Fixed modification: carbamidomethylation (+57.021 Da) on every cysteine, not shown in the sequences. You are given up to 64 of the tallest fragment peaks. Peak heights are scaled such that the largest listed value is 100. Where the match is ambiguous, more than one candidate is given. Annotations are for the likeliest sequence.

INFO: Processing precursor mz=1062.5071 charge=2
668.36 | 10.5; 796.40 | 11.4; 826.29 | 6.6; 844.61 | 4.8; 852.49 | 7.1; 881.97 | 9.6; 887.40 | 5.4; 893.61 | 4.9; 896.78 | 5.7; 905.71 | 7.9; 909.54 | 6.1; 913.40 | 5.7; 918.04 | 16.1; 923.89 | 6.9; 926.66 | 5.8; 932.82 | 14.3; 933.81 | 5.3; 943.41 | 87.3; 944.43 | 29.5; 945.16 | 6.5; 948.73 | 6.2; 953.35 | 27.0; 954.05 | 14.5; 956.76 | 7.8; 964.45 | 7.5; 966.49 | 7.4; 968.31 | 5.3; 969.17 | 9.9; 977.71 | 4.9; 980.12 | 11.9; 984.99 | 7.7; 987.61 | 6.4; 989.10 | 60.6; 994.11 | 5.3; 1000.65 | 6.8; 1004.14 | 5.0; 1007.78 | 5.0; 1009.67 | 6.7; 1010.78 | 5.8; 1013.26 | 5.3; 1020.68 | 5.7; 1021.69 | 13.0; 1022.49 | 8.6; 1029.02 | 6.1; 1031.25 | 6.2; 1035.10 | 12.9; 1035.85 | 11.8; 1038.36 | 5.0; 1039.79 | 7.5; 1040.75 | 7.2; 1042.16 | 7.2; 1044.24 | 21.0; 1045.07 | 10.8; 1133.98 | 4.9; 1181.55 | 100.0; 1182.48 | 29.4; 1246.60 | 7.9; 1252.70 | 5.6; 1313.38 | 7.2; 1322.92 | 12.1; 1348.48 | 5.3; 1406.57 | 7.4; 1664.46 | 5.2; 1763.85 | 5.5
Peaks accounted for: 1181.55 b11 | 943.41 y10 | 989.10 b20^2+ | 944.43 y10 M+1 | 1182.48 b11 M+1 | 953.35 b19^2+ | 918.04 b18^2+ | 980.12 b20-18^2+ | 668.36 b6 | 969.17 b9 | 1406.57 b14 | 1763.85 b17 | 1038.36 y11-18
Likeliest peptide: LDRPADGDEVIPGAEEVAAAE
ID confidence: almost certain, 99%
Formula: C89H142N24O36 | Calculated mass: 2123.0019 Da | Precursor mass error: -1.0 ppm | Bond coverage: 8 of 20 | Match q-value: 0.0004 | Order not fixed by the main ion series: L1-D6, G7-E9, V10-I11, P12-A14, E15-V17

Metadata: Protease used: trypsin. Precursor fragmentation: CID. Fragment masses are of low resolution, good to about 0.5 m/z.